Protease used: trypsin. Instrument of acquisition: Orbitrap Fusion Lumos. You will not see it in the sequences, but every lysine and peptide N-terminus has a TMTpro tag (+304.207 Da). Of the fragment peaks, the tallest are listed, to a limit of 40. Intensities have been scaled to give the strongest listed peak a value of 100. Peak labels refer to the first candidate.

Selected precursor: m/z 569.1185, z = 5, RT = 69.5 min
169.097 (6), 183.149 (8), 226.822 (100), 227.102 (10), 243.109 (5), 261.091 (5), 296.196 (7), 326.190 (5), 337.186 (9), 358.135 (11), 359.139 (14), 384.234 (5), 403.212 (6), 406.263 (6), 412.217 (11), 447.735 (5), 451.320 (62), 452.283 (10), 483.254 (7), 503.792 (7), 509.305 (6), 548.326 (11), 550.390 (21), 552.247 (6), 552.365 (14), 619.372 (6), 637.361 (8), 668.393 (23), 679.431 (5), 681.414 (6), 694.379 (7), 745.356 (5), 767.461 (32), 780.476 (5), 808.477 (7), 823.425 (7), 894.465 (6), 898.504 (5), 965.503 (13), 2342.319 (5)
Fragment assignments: 243.109 int. GQG, 296.196 int. PVV, 337.186 int. APAP, 451.320 y1+, 452.283 b1+, 503.792 y6++, 509.305 b2+, 552.365 y2+, 637.361 b3+, 681.414 y3+, 694.379 b4+, 780.476 y4+, 823.425 b5+, 894.465 b6+, 965.503 b7+
Potential peptides:
1. FGQGEAAPVVAPAPAPAPEVQ(+0.98)TK - near certain, 99%
PTMs: deamidation on Q21
Formula: C117[13C]14H207N27[15N]4O38
Matched intensity: 35%
Bond coverage: 12 of 22
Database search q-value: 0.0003
Observed mass: 2840.556 Da
Order taken from the database: P8-A17, P18-E19